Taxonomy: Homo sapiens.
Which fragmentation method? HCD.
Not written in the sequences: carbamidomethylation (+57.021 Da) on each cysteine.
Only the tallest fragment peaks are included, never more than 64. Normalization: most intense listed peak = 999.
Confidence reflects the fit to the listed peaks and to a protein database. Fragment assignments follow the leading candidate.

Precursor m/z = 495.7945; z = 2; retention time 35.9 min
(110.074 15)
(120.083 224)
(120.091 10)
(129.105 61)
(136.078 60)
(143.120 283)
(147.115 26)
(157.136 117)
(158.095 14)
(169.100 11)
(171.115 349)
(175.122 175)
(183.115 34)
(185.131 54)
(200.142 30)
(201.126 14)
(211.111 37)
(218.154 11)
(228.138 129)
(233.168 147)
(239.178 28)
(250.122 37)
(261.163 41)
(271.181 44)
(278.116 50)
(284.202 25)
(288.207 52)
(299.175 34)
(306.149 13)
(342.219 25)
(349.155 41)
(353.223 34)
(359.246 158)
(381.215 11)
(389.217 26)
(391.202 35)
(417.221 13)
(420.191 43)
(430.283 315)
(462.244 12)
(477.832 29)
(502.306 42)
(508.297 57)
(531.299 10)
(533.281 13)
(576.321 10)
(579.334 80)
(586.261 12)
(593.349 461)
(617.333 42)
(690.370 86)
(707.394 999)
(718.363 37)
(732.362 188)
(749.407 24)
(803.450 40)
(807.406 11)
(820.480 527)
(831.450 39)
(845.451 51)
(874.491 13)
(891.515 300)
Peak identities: y1 +R = 175.122; y2 +I = 288.207; y3 +A = 359.246; y4 +A = 430.283; y5 +Y = 593.349; y6 +N = 707.394; y7 +I = 820.480; y8 +A = 891.515; b2 +VA = 171.115; b3 +I = 284.202; y1-NH3 = 158.095; y2-NH3 = 271.181; y3-NH3 = 342.219; y5-NH3 = 576.321; y6-NH3 = 690.370; y7-NH3 = 803.450; y8-NH3 = 874.491; b4-NH3 = 381.215; a2 = 143.120; int. AI-CO = 157.136; int. AI = 185.131; int. IN-CO = 200.142; int. IN = 228.138; int. NY-CO = 250.122; int. NY = 278.116; int. AIN = 299.175; int. YAA = 306.149; int. NYA = 349.155; int. INY = 391.202; int. NYAA = 420.191; int. AINY = 462.244; Imm-Y = 136.078
Peptide matches:
1. VAINYAAIR | high
Mods: none | Matched intensity: 77% | Cleavages seen: 8 of 8 | From protein: Metastasis-associated protein MTA3 (MTA3, Q9BTC8) | Species: Homo sapiens | Observed mass: 989.574 Da | Order not shown by the fragments: none